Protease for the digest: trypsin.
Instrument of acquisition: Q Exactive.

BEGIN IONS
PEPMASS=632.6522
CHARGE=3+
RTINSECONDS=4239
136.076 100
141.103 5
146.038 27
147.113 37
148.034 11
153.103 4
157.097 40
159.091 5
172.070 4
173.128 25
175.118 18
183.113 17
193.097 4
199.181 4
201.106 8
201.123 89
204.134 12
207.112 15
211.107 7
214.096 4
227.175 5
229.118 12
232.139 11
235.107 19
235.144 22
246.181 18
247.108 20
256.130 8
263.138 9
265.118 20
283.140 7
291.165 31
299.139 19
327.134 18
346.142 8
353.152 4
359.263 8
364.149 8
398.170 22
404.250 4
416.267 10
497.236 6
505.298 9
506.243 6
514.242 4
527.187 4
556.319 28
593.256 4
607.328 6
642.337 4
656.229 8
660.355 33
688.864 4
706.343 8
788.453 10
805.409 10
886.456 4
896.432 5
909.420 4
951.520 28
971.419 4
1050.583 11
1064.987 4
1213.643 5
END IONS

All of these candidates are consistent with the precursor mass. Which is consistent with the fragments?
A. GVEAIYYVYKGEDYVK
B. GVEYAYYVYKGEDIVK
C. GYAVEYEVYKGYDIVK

Selected: B, GVEYAYYVYKGEDIVK. For the b and y ions, the match counts are 3 for A, 11 for B and 6 for C.

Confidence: 99%
Fragment annotation:
- imm(Y), 136.076
- y1, 147.113
- b2, 157.097
- y2, 246.181
- int. EYA-H2O, 346.142
- y3, 359.263
- int. EYA, 364.149
- int. YAY, 398.170
- int. AYYV, 497.236
- y10++, 607.328
- y6-H2O, 642.337
- y6, 660.355
- y11++, 688.864
- y7, 788.453
- y8, 951.520
- y9, 1050.583
- y10, 1213.643